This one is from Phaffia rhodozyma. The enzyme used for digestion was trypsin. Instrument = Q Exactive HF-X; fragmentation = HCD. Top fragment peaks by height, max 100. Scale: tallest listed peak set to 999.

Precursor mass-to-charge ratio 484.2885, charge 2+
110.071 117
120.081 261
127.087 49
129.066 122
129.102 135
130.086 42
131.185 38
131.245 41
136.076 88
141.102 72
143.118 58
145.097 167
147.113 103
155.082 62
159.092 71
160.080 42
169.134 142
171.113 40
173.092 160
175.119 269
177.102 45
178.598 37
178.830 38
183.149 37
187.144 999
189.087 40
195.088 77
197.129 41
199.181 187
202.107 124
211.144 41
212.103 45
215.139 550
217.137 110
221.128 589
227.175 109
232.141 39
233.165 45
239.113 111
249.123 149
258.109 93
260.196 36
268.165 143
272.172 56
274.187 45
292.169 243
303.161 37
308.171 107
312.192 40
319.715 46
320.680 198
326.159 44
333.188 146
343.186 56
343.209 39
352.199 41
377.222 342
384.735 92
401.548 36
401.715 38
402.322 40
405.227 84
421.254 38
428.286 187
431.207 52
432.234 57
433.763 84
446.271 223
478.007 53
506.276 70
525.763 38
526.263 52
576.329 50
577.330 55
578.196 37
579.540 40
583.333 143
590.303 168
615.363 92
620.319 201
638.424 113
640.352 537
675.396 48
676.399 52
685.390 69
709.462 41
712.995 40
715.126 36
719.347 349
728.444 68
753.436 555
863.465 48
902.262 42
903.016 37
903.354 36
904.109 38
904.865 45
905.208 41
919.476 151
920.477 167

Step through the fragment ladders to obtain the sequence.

The precursor is at m/z 484.2885, its charge is 2+, and its neutral mass is 966.562 Da.

The y series goes from the C-terminus, and its starting value is water plus a proton (19.018):
y1 175.119: +156.101 = R
y2 232.141: +57.022 = G
y3 333.188: +101.047 = T
y4 446.271: +113.083 = L/I
y5 583.333: +137.062 = H
y6 640.352: +57.019 = G
y7 753.436: +113.084 = L/I
End of the y ladder to MH+: 214.13 = maybe L/I + T; order not shown

That gives [214.13]LGHLTGR; these steps do not settle the rest. Read L as L or I.

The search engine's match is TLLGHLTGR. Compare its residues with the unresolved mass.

214.13 = TL (calculated 214.132)
Calculated mass 966.561 Da; observed 966.562 Da.

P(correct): 99%
Fragment matches:
* 187.144 = a2
* 753.436 = y7
* 215.139 = b2
* 640.352 = y6
* 377.222 = y7++
* 175.119 = y1
* 292.169 = y5++
* 446.271 = y4
* 320.680 = y6++
* 333.188 = y3
* 583.333 = y5
* 110.071 = H immonium
* 308.171 = LGH internal
* 433.763 = y8++
* 352.199 = HLT internal
* 197.129 = b2-H2O
* 232.141 = y2
* 421.254 = LLGH internal